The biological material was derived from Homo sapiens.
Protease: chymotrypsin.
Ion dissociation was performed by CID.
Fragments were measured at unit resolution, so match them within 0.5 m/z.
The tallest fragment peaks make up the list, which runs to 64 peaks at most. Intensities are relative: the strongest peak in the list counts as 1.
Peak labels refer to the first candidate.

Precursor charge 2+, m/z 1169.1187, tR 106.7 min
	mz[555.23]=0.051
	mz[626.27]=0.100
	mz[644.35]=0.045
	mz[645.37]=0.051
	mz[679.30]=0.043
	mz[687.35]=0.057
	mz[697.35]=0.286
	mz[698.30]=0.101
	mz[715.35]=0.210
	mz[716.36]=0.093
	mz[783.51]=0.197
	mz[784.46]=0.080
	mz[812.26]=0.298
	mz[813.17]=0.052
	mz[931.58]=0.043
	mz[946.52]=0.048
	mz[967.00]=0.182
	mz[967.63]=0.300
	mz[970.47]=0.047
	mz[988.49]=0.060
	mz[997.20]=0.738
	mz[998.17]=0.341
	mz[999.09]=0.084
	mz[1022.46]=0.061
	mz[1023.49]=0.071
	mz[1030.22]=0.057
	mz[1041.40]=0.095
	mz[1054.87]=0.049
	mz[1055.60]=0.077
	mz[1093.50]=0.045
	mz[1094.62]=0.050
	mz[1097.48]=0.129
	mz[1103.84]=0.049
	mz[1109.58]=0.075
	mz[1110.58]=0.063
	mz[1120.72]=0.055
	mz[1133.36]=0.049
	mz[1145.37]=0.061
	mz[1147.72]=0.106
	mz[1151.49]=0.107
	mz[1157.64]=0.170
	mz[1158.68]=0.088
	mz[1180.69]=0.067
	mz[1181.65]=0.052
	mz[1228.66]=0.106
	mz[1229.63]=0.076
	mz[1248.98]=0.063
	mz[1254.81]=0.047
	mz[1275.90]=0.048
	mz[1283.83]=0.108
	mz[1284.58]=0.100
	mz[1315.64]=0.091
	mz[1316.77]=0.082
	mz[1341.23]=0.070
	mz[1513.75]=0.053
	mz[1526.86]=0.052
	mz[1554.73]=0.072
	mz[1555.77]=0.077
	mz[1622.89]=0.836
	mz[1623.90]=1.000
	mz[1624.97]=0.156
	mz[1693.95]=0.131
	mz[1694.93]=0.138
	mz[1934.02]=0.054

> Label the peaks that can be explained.
y7 = 783.51 | y8 = 946.52 | y10 = 1157.64 | y11 = 1228.66 | y12 = 1315.64 | y15 = 1622.89 | y16 = 1693.95 | y19++ = 967.00 | y21++ = 1097.48 | b7 = 644.35 | b8 = 715.35 | b11 = 1022.46 | b12 = 1109.58 | b13 = 1180.69 | b16 = 1554.73 | b6-H2O = 555.23 | b7-H2O = 626.27 | b8-H2O = 697.35 | a8 = 687.35 | a16 = 1526.86 | b9 or y15++ = 812.26 | b8-H2O 13C = 698.30 | b8 13C = 716.36 | y7 13C = 784.46 | b12 13C = 1110.58 | y10 13C = 1158.68 | b13 13C = 1181.65 | y11 13C = 1229.63 | y12 13C = 1316.77 | b16 13C = 1555.77 | y16 13C = 1694.93

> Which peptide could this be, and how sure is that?
SGPYPAAAPPLSAPNYPTISRPL
Confidence: 99%